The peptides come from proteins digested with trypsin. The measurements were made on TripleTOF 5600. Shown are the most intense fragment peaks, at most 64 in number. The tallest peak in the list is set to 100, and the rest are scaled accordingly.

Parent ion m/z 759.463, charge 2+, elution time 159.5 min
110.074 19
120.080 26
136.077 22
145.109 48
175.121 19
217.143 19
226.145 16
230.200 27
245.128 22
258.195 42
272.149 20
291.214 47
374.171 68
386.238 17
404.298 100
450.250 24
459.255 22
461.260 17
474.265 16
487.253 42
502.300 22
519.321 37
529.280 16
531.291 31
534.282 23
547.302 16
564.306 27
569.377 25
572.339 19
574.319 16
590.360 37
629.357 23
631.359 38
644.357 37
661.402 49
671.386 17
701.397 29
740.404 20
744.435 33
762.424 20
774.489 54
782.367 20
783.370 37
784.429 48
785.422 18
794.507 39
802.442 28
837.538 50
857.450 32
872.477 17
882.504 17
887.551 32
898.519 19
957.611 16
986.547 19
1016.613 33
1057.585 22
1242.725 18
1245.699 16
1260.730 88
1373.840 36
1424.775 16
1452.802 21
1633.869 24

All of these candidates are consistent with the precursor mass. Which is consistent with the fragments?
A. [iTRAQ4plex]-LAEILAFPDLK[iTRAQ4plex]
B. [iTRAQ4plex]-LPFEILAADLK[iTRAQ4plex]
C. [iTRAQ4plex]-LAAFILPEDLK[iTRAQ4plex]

Answer: B ([iTRAQ4plex]-LPFEILAADLK[iTRAQ4plex]). Matched b and y ions stand at 5 for A, 12 for B and 5 for C.

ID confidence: almost certain
What each peak is: y1 = 291.21, y2 = 404.30, y3 = 519.32, y4 = 590.36, y5 = 661.40, y6 = 774.49, y7 = 887.55, y8 = 1016.61, y10 = 1260.73, b1 = 258.20, b4 = 631.36, b5 = 744.44, y3-NH3 = 502.30, y10-H2O = 1242.73, a1 = 230.20, int PFE = 374.17, int PFEI = 487.25, imm. F = 120.08, whole tag = 145.11